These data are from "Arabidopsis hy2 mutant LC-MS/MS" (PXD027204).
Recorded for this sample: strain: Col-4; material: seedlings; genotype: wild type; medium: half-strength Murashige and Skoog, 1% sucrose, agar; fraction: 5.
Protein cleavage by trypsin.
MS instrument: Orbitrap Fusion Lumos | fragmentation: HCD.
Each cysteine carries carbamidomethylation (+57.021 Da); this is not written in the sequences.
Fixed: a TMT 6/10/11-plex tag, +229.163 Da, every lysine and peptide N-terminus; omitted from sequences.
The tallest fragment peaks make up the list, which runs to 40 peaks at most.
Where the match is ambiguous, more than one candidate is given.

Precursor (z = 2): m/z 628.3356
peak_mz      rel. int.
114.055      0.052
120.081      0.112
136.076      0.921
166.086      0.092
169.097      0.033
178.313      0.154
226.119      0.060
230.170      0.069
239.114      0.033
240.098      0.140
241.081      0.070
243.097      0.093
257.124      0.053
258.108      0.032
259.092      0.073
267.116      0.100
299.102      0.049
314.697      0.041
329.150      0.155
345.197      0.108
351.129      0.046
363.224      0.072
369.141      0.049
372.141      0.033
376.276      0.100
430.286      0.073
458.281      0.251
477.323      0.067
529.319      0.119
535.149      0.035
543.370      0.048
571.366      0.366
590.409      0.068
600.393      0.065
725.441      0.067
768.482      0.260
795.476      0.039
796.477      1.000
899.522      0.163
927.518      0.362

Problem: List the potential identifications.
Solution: DLIGPAMYF (0.99)

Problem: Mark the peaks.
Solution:
166.086  y1
329.150  y2
345.197  b1
458.281  b2
571.366  b3
725.441  b5
796.477  b6
927.518  b7
430.286  a2
543.370  a3
768.482  a6
899.522  a7
169.097  int(PA)
226.119  int(GPA)
120.081  immonium F
136.076  immonium Y
230.170  intact tag

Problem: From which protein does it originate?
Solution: UDP-arabinopyranose mutase 2 (RGP2, Q9LFW1), residues 224 to 232.